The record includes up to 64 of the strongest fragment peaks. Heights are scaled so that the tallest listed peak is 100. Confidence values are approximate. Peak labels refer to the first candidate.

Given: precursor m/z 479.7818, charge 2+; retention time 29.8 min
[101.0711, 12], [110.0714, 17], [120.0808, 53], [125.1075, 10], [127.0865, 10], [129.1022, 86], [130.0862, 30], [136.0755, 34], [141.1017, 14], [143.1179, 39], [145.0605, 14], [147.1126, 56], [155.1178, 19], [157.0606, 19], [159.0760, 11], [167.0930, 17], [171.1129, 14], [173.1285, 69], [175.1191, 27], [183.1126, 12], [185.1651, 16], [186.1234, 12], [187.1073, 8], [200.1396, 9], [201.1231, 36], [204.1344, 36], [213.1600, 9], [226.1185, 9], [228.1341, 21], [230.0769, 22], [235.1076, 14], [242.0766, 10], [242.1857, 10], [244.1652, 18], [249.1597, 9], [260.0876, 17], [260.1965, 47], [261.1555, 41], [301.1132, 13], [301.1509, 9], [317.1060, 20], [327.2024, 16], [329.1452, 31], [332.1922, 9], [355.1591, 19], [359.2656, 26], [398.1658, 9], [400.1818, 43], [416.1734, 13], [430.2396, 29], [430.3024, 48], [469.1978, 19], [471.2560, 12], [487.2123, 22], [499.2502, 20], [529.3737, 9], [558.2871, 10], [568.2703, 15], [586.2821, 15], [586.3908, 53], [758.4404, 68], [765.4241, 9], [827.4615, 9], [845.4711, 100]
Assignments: 147.1126: y1+, 260.1965: y2+, 359.2656: y3+, 430.3024: y4+, 529.3737: y5+, 586.3908: y6+, 758.4404: y7+, 845.4711: y8+, 201.1231: b2+, 129.1022: y1-H2O+, 130.0862: y1-NH3+, 242.1857: y2-H2O+, 827.4615: y8-H2O+, 183.1126: b2-H2O+, 355.1591: b3-H2O+, 173.1285: a2+, 228.1341: GVA internal, 317.1060: SD(+57.02)G internal, 327.2024: GVAV internal, 329.1452: D(+57.02)GV internal, 400.1818: D(+57.02)GVA internal
Potential peptides:
  LSD(+57.02)GVAVLK: fairly confident, 90%
Modifications: carbamidomethylation on D3; Error: -0.5 ppm; Share of listed intensity explained: 52%; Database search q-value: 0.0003; Residues whose order the peaks leave open: none

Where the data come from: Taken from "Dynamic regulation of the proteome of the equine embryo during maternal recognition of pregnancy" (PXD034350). The sample under study is from Equus caballus. Sample conditions: material: embryo (conceptus). The digestion used trypsin. For these measurements the instrument was Q Exactive HF and fragmentation was done by HCD.